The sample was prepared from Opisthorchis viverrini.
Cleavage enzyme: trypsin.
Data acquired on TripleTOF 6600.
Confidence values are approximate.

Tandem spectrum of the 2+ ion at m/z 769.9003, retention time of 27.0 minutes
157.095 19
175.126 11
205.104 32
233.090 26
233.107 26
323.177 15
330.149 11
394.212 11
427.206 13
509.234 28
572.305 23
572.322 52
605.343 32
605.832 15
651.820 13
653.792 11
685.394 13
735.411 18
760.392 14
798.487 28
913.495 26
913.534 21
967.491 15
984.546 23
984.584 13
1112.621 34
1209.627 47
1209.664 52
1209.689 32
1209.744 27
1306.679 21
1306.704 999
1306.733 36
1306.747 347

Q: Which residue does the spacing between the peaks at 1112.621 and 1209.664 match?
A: The residue mass of proline (P) is 97.053, which matches the gap of 97.043.

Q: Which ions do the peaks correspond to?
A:
572.32 → y5
685.39 → y6 +L
798.49 → y7 +L
913.50 → y8 +D
984.55 → y9 +A
1112.62 → y10 +Q
1209.66 → y11 +P
605.34 → y11++
1306.70 → y12 +P
330.15 → b3 +TMP
427.21 → b4 +P
967.49 → b9
205.10 → a2
394.21 → internal PPQA
509.23 → internal PPQAD

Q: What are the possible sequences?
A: TMPPQADLLPQTAR
ID confidence: very strong, 99%
Alternative assignments: none close

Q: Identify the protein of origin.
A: HAD hydrolase, family IIA (T265_06986, A0A074ZEH7), residues 367 to 380; number of other genes with the same peptide: 1.

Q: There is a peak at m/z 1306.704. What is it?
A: Peak m/z 1306.704 -> y12: the last 12 residues (PPQADLLPQTAR), charge 1+.